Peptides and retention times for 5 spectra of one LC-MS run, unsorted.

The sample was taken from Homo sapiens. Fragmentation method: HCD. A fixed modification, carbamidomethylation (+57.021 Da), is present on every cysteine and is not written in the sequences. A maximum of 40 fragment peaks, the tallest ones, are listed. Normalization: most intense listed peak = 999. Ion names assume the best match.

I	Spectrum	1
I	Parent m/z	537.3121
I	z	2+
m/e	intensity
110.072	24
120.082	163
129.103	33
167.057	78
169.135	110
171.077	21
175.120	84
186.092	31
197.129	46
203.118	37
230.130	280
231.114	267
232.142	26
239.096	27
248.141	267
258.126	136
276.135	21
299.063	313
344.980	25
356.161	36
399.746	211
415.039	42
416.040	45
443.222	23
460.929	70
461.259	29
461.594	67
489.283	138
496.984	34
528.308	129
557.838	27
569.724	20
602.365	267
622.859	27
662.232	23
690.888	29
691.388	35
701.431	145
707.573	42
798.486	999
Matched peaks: 175.12 y1 | 489.28 y4 | 602.37 y5 | 701.43 y6 | 798.49 y7 | 399.75 y7^2 | 276.14 b2 | 258.13 b2-18 | 356.16 b3-17 | 248.14 a2 | 528.31 precursor-18^2 | 169.14 int. PV-28 | 197.13 int. PV | 120.08 Imm-F
Suggested sequence: QFPVLNVTR [almost certain]
Elution time: 45.8 minutes

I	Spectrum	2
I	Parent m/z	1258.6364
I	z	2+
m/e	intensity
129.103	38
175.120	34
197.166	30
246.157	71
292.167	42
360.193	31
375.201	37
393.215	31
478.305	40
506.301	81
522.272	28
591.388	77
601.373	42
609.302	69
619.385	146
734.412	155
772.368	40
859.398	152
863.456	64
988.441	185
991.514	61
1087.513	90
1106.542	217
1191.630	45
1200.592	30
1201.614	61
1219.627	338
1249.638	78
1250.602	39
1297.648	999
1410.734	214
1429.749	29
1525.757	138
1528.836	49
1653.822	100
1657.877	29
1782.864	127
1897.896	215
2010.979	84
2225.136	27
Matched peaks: 175.12 y1 | 246.16 y2 | 375.20 y3 | 522.27 y4 | 609.30 y5 | 772.37 y6 | 859.40 y7 | 988.44 y8 | 1087.51 y9 | 1200.59 y10 | 1297.65 y11 | 1410.73 y12 | 1525.76 y13 | 1653.82 y14 | 1782.86 y15 | 1897.90 y16 | 2010.98 y17 | 292.17 b2 | 393.22 b3 | 506.30 b4 | 619.39 b5 | 734.41 b6 | 863.46 b7 | 991.51 b8 | 1106.54 b9 | 1219.63 b10 | 1528.84 b13 | 1657.88 b14 | 601.37 b5-18 | 1201.61 b10-18 | 478.31 a4 | 591.39 a5 | 1191.63 a10 | 1249.64 precursor-18^2
Suggested sequence: KYTLIDEQDIPLVESYSFEAR [almost certain]
Elution time: 54.1 minutes

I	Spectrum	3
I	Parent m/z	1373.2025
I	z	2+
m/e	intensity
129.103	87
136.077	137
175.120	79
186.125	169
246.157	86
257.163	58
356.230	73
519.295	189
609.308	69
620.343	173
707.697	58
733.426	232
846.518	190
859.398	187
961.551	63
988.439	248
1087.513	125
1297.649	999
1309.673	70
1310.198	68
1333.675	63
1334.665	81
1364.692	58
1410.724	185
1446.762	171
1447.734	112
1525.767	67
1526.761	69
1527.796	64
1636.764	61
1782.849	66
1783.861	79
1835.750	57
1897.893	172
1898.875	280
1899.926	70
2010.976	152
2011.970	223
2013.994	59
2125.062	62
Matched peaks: 175.12 y1 | 246.16 y2 | 609.31 y5 | 859.40 y7 | 988.44 y8 | 1087.51 y9 | 1297.65 y11 | 1410.72 y12 | 1525.77 y13 | 1782.85 y15 | 1897.89 y16 | 2010.98 y17 | 1527.80 b13-18 | 1364.69 precursor-17^2 | 136.08 Imm-Y | 1526.76 y13+i | 1783.86 y15+i | 2011.97 y17+i
Suggested sequence: KTKYTLIDEQDIPLVESYSFEAR [highly likely]
Elution time: 54.2 minutes

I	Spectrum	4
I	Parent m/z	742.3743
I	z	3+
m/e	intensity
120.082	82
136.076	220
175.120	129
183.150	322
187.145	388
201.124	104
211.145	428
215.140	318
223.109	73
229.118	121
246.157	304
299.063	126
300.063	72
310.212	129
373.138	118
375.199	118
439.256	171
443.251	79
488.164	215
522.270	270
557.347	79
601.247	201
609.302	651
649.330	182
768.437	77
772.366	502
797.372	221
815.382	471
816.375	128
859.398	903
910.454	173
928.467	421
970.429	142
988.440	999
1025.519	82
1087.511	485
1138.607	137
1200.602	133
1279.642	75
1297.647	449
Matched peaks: 175.12 y1 | 246.16 y2 | 375.20 y3 | 522.27 y4 | 609.30 y5 | 772.37 y6 | 859.40 y7 | 988.44 y8 | 1087.51 y9 | 1200.60 y10 | 1297.65 y11 | 649.33 y11^2 | 215.14 b2 | 443.25 b4 | 815.38 b7 | 928.47 b8 | 1025.52 b9 | 1138.61 b10 | 970.43 y8-18 | 1279.64 y11-18 | 310.21 b3-18 | 797.37 b7-18 | 910.45 b8-18 | 187.15 a2 | 183.15 int. IP-28 | 201.12 int. ID-28 | 211.15 int. IP | 229.12 int. ID | 373.14 int. DEQ | 439.26 int. DIPL | 488.16 int. DEQD | 120.08 Imm-F | 136.08 Imm-Y
Suggested sequence: TLIDEQDIPLVESYSFEAR [almost certain]
Elution time: 55.4 minutes

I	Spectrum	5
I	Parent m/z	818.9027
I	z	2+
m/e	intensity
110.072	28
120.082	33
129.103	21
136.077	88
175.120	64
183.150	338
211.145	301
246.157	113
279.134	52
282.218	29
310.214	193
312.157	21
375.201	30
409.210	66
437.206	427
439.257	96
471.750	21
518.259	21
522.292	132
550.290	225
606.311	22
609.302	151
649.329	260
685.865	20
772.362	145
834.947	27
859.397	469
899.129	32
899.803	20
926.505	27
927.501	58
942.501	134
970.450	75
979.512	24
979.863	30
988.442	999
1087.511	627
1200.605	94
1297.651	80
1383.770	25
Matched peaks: 175.12 y1 | 246.16 y2 | 375.20 y3 | 609.30 y5 | 772.36 y6 | 859.40 y7 | 988.44 y8 | 1087.51 y9 | 1200.61 y10 | 1297.65 y11 | 649.33 y11^2 | 437.21 b4 | 550.29 b5 | 312.16 a3 | 409.21 a4 | 522.29 a5 | 183.15 int. IP-28 | 211.15 int. IP | 310.21 int. PLV | 439.26 int. DIPL | 120.08 Imm-F | 136.08 Imm-Y
Suggested sequence: (-17.03)-QDIPLVESYSFEAR [almost certain]
Elution time: 55.5 minutes